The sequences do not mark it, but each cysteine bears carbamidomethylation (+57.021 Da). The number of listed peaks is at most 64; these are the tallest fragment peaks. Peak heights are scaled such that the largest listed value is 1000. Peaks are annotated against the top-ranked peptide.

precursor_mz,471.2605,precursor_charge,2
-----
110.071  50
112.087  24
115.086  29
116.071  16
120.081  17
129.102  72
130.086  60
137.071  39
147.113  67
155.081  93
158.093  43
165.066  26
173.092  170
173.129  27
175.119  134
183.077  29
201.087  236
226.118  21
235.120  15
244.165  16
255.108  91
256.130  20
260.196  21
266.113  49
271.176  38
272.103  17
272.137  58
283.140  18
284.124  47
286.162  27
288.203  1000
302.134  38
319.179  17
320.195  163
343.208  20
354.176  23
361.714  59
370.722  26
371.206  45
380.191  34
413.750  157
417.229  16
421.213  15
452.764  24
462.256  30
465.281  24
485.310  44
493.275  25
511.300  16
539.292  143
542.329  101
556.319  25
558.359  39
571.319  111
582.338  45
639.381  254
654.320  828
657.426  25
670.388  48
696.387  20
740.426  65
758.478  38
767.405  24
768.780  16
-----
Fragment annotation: 112.087 [immonium R-NH3]; 158.093 [y1-NH3]; 175.119 [y1]; 226.118 [b4-NH3 2+]; 255.108 [b2-NH3]; 271.176 [y2-NH3]; 272.137 [b2]; 284.124 [int PAD]; 286.162 [y5 2+]; 288.203 [y2]; 343.208 [a3]; 354.176 [b3-NH3]; 371.206 [b3]; 413.750 [y7 2+]; 462.256 [p-H2O 2+]; 511.300 [a5]; 539.292 [b5]; 571.319 [y5]; 654.320 [b6]; 670.388 [y6]; 767.405 [b7]
Peptide call: DRVPADLR
Assignment confidence: 0.50
Other contenders: DRVPADIR 0.50
Neutral mass: 940.506 Da

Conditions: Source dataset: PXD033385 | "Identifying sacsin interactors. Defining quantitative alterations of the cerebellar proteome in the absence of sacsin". The study covers Homo sapiens and Mus musculus. The peptides come from proteins digested with trypsin. The fragments were produced by HCD.